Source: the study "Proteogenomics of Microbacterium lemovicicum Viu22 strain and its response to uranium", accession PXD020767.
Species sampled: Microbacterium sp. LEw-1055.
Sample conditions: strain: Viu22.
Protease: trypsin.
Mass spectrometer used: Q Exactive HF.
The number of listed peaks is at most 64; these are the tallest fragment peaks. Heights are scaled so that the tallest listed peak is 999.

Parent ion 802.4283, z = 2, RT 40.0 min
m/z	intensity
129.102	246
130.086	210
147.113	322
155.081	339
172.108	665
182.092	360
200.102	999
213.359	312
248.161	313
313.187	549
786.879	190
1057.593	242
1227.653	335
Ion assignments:
129.102 → y1-18
130.086 → y1-17
147.113 → y1
172.108 → a2
182.092 → b2-18
200.102 → b2
248.161 → y2
313.187 → b3
1057.593 → y9
Leading candidate: QAISM(ox)SINRPEITK
Confidence in the match: probable, 90%
PTMs: oxidation on M5 | Monoisotopic mass: 1602.8399 Da | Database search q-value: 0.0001